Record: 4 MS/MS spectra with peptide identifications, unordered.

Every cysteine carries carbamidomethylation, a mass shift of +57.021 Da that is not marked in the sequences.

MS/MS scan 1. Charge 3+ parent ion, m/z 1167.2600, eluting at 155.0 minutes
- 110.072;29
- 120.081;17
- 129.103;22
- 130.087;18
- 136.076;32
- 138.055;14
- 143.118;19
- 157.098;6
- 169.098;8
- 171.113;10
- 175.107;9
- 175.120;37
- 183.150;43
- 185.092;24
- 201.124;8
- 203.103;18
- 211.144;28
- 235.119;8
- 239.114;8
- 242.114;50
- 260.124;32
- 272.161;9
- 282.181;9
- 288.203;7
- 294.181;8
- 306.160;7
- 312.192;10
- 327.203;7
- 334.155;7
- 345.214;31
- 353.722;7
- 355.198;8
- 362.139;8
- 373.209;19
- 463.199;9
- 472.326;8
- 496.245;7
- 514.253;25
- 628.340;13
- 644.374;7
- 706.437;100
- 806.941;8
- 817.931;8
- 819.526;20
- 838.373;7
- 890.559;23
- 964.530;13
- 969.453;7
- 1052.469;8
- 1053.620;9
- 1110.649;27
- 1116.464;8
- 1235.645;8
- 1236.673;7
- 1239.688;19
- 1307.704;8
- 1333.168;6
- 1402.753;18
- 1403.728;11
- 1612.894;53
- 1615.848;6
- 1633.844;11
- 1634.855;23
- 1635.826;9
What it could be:
* SGRTTGIVM[Oxidation]DSGDGVTHTVPIYEGYALPHAILR	probable, 90%
Share of listed intensity explained: 69%; Measured neutral mass: 3498.758 Da
Interpreted peaks:
- 110.072;29 <imm(H)>
- 120.081;17 <unassigned>
- 129.103;22 <int. GV-CO>
- 130.087;18 <unassigned>
- 136.076;32 <imm(Y)>
- 138.055;14 <unassigned>
- 143.118;19 <int. GI-CO>
- 157.098;6 <int. GV>
- 169.098;8 <unassigned>
- 171.113;10 <int. GI>
- 175.107;9 <int. TT-CO>
- 175.120;37 <y1>
- 183.150;43 <int. PI-CO>
- 185.092;24 <int. TT-H2O>
- 201.124;8 <int. VT>
- 203.103;18 <int. TT>
- 211.144;28 <int. PI>
- 235.119;8 <int. PH>
- 239.114;8 <int. TH>
- 242.114;50 <int. TTG-H2O>
- 260.124;32 <int. TTG>
- 272.161;9 <int. TGI>
- 282.181;9 <int. ALP>
- 288.203;7 <y2>
- 294.181;8 <unassigned>
- 306.160;7 <int. PHA>
- 312.192;10 <unassigned>
- 327.203;7 <unassigned>
- 334.155;7 <unassigned>
- 345.214;31 <unassigned>
- 353.722;7 <y6++>
- 355.198;8 <unassigned>
- 362.139;8 <int. VM[Oxidation]D>
- 373.209;19 <int. TTGI>
- 463.199;9 <unassigned>
- 472.326;8 <y4>
- 496.245;7 <unassigned>
- 514.253;25 <unassigned>
- 628.340;13 <unassigned>
- 644.374;7 <unassigned>
- 706.437;100 <y6>
- 806.941;8 <y14++>
- 817.931;8 <unassigned>
- 819.526;20 <y7>
- 838.373;7 <unassigned>
- 890.559;23 <y8>
- 964.530;13 <unassigned>
- 969.453;7 <unassigned>
- 1052.469;8 <unassigned>
- 1053.620;9 <y9>
- 1110.649;27 <y10>
- 1116.464;8 <unassigned>
- 1235.645;8 <unassigned>
- 1236.673;7 <unassigned>
- 1239.688;19 <y11>
- 1307.704;8 <unassigned>
- 1333.168;6 <unassigned>
- 1402.753;18 <y12>
- 1403.728;11 <unassigned>
- 1612.894;53 <y14>
- 1615.848;6 <unassigned>
- 1633.844;11 <unassigned>
- 1634.855;23 <unassigned>
- 1635.826;9 <unassigned>

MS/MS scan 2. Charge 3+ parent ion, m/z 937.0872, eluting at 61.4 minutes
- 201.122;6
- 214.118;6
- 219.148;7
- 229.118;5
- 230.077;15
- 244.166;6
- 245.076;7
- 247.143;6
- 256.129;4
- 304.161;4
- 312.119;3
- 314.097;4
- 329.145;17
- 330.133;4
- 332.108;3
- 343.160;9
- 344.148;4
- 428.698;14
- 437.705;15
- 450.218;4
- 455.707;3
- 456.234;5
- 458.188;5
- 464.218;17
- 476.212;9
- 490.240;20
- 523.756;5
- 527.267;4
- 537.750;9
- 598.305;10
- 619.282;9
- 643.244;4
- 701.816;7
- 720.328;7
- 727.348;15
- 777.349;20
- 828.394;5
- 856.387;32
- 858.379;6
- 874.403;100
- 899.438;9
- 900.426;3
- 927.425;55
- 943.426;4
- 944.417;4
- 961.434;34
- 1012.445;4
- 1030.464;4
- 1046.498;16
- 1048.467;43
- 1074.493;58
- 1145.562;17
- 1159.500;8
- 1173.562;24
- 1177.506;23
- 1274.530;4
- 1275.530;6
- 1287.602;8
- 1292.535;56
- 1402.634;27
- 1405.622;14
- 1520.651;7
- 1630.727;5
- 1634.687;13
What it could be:
* SLEQAAEEAFVNDIDESSPGTEWER	confident, 99%
Share of listed intensity explained: 62%; Organism: Homo sapiens; Measured neutral mass: 2808.240 Da
Interpreted peaks:
- 201.122;6 <b2>
- 214.118;6 <int. VN>
- 219.148;7 <int. FV-CO>
- 229.118;5 <int. DI>
- 230.077;15 <int. ND>
- 244.166;6 <unassigned>
- 245.076;7 <int. DE>
- 247.143;6 <int. FV>
- 256.129;4 <int. PGT>
- 304.161;4 <y2>
- 312.119;3 <unassigned>
- 314.097;4 <int. DES-H2O>
- 329.145;17 <int. EQA>
- 330.133;4 <unassigned>
- 332.108;3 <int. DES>
- 343.160;9 <int. NDI>
- 344.148;4 <unassigned>
- 428.698;14 <y7-H2O++>
- 437.705;15 <y7++>
- 450.218;4 <unassigned>
- 455.707;3 <unassigned>
- 456.234;5 <unassigned>
- 458.188;5 <int. NDID>
- 464.218;17 <unassigned>
- 476.212;9 <int. FVND>
- 490.240;20 <y3>
- 523.756;5 <unassigned>
- 527.267;4 <unassigned>
- 537.750;9 <unassigned>
- 598.305;10 <unassigned>
- 619.282;9 <y4>
- 643.244;4 <unassigned>
- 701.816;7 <unassigned>
- 720.328;7 <y5>
- 727.348;15 <unassigned>
- 777.349;20 <y6>
- 828.394;5 <unassigned>
- 856.387;32 <y7-H2O>
- 858.379;6 <b8>
- 874.403;100 <y7>
- 899.438;9 <unassigned>
- 900.426;3 <unassigned>
- 927.425;55 <unassigned>
- 943.426;4 <y8-H2O>
- 944.417;4 <y8-NH3>
- 961.434;34 <y8>
- 1012.445;4 <unassigned>
- 1030.464;4 <y9-H2O>
- 1046.498;16 <unassigned>
- 1048.467;43 <y9>
- 1074.493;58 <unassigned>
- 1145.562;17 <unassigned>
- 1159.500;8 <y10-H2O>
- 1173.562;24 <unassigned>
- 1177.506;23 <y10>
- 1274.530;4 <y11-H2O>
- 1275.530;6 <y11-H2O isotope>
- 1287.602;8 <unassigned>
- 1292.535;56 <y11>
- 1402.634;27 <unassigned>
- 1405.622;14 <y12>
- 1520.651;7 <y13>
- 1630.727;5 <unassigned>
- 1634.687;13 <y14>

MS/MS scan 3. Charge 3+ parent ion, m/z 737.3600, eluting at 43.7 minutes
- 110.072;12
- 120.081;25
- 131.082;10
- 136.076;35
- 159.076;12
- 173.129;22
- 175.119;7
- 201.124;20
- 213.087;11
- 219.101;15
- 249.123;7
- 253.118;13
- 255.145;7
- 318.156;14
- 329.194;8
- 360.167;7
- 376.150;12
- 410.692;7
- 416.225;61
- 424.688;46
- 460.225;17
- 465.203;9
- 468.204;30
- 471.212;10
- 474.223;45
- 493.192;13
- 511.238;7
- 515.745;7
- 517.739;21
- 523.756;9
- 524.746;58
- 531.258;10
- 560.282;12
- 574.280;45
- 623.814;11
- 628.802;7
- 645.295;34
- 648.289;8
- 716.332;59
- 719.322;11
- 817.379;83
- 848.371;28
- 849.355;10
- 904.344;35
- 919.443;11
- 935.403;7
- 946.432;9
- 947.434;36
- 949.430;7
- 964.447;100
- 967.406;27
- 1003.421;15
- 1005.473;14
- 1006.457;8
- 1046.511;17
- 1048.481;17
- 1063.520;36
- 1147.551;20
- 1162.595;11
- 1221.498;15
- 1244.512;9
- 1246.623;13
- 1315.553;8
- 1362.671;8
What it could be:
* ISPFHEHAEVVFTANDSGPR	confident, 99%
Share of listed intensity explained: 56%; Organism: Homo sapiens; Measured neutral mass: 2209.058 Da
Interpreted peaks:
- 110.072;12 <imm(H)>
- 120.081;25 <imm(F)>
- 131.082;10 <unassigned>
- 136.076;35 <unassigned>
- 159.076;12 <unassigned>
- 173.129;22 <a2>
- 175.119;7 <y1>
- 201.124;20 <b2>
- 213.087;11 <unassigned>
- 219.101;15 <unassigned>
- 249.123;7 <int. FT>
- 253.118;13 <unassigned>
- 255.145;7 <y2-NH3>
- 318.156;14 <unassigned>
- 329.194;8 <y3>
- 360.167;7 <unassigned>
- 376.150;12 <unassigned>
- 410.692;7 <unassigned>
- 416.225;61 <y4>
- 424.688;46 <unassigned>
- 460.225;17 <b8++>
- 465.203;9 <unassigned>
- 468.204;30 <unassigned>
- 471.212;10 <unassigned>
- 474.223;45 <unassigned>
- 493.192;13 <unassigned>
- 511.238;7 <unassigned>
- 515.745;7 <b9-H2O++>
- 517.739;21 <unassigned>
- 523.756;9 <unassigned>
- 524.746;58 <b9++>
- 531.258;10 <unassigned>
- 560.282;12 <unassigned>
- 574.280;45 <b10++>
- 623.814;11 <b11++>
- 628.802;7 <unassigned>
- 645.295;34 <y6>
- 648.289;8 <int. PFHEH>
- 716.332;59 <y7>
- 719.322;11 <int. PFHEHA>
- 817.379;83 <y8>
- 848.371;28 <unassigned>
- 849.355;10 <unassigned>
- 904.344;35 <unassigned>
- 919.443;11 <b8>
- 935.403;7 <unassigned>
- 946.432;9 <y9-H2O>
- 947.434;36 <unassigned>
- 949.430;7 <unassigned>
- 964.447;100 <y9>
- 967.406;27 <unassigned>
- 1003.421;15 <unassigned>
- 1005.473;14 <y18++>
- 1006.457;8 <unassigned>
- 1046.511;17 <unassigned>
- 1048.481;17 <b9>
- 1063.520;36 <y10>
- 1147.551;20 <b10>
- 1162.595;11 <y11>
- 1221.498;15 <unassigned>
- 1244.512;9 <unassigned>
- 1246.623;13 <b11>
- 1315.553;8 <unassigned>
- 1362.671;8 <y13>

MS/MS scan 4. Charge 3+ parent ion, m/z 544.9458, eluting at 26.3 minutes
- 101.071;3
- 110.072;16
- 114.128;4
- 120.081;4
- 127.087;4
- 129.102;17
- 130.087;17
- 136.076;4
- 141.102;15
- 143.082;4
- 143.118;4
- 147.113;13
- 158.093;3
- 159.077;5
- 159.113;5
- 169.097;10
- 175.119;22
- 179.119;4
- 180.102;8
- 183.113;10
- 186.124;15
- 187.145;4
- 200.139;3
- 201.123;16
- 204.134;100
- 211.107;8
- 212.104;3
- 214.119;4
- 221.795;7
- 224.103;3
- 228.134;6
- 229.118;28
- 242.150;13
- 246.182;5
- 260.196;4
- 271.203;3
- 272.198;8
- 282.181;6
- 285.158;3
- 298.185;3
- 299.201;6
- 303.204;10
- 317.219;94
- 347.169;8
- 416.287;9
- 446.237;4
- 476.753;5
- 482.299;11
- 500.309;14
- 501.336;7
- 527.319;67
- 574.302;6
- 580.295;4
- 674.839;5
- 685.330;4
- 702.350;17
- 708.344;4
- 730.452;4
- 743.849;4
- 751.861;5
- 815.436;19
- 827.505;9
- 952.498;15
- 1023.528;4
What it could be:
* INGPNNAHIQQVGDR	confident, 99%
Share of listed intensity explained: 21%; Measured neutral mass: 1631.816 Da
Interpreted peaks:
- 101.071;3 <imm(Q)>
- 110.072;16 <imm(H)>
- 114.128;4 <unassigned>
- 120.081;4 <unassigned>
- 127.087;4 <unassigned>
- 129.102;17 <unassigned>
- 130.087;17 <unassigned>
- 136.076;4 <unassigned>
- 141.102;15 <unassigned>
- 143.082;4 <unassigned>
- 143.118;4 <unassigned>
- 147.113;13 <unassigned>
- 158.093;3 <y1-NH3>
- 159.077;5 <unassigned>
- 159.113;5 <unassigned>
- 169.097;10 <unassigned>
- 175.119;22 <y1>
- 179.119;4 <unassigned>
- 180.102;8 <unassigned>
- 183.113;10 <unassigned>
- 186.124;15 <unassigned>
- 187.145;4 <unassigned>
- 200.139;3 <a2>
- 201.123;16 <unassigned>
- 204.134;100 <unassigned>
- 211.107;8 <b2-NH3>
- 212.104;3 <unassigned>
- 214.119;4 <unassigned>
- 221.795;7 <unassigned>
- 224.103;3 <unassigned>
- 228.134;6 <b2>
- 229.118;28 <unassigned>
- 242.150;13 <unassigned>
- 246.182;5 <unassigned>
- 260.196;4 <unassigned>
- 271.203;3 <unassigned>
- 272.198;8 <unassigned>
- 282.181;6 <unassigned>
- 285.158;3 <b3>
- 298.185;3 <unassigned>
- 299.201;6 <unassigned>
- 303.204;10 <unassigned>
- 317.219;94 <unassigned>
- 347.169;8 <y3>
- 416.287;9 <unassigned>
- 446.237;4 <y4>
- 476.753;5 <y8++>
- 482.299;11 <unassigned>
- 500.309;14 <unassigned>
- 501.336;7 <unassigned>
- 527.319;67 <unassigned>
- 574.302;6 <y5>
- 580.295;4 <unassigned>
- 674.839;5 <y12++>
- 685.330;4 <y6-NH3>
- 702.350;17 <y6>
- 708.344;4 <unassigned>
- 730.452;4 <unassigned>
- 743.849;4 <unassigned>
- 751.861;5 <y14-NH3++>
- 815.436;19 <y7>
- 827.505;9 <unassigned>
- 952.498;15 <y8>
- 1023.528;4 <y9>

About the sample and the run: The sample under study is from Homo sapiens. For these spectra the fragmentation method was HCD.